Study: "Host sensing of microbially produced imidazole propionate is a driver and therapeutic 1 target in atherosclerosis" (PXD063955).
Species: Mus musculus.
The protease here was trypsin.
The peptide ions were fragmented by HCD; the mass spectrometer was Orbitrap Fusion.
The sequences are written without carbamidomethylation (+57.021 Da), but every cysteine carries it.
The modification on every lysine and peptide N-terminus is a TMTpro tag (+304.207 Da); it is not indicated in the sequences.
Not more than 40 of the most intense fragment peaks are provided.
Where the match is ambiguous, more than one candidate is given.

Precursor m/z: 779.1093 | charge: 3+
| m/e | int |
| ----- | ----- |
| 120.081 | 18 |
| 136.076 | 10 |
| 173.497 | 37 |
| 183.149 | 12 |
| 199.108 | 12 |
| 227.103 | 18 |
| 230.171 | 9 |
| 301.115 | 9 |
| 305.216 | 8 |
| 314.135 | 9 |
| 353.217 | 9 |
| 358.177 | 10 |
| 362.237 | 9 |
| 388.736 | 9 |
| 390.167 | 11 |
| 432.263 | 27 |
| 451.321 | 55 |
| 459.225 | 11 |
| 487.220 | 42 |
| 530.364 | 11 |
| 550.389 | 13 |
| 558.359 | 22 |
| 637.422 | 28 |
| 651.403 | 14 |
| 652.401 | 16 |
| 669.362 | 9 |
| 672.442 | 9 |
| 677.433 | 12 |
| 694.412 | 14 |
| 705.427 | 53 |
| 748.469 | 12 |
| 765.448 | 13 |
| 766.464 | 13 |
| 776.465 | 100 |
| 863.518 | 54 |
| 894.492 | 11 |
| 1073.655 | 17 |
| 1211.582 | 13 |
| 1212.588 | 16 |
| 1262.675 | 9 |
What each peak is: 451.32: y1, 550.39: y2, 637.42: y3, 766.46: y4, 863.52: y5, 432.26: y5++, 1073.66: y7, 362.24: b1, 558.36: b3, 705.43: b4, 776.47: b5, 1262.68: b9, 530.36: a3, 677.43: a4, 748.47: a5, 199.11: EP-CO internal, 227.10: EP internal, 314.14: PES internal, 358.18: PPY internal, 390.17: PYE internal, 487.22: PPYE internal, 120.08: imm. F, 136.08: imm. Y, 305.22: cleaved tag
Peptide call: GPVFAPPYEPLPESVK (prob. 99%)
Mods: only the fixed ones; Mass error: -2.6 ppm; Explained intensity: 73%; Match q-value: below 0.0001; Organism: Mus musculus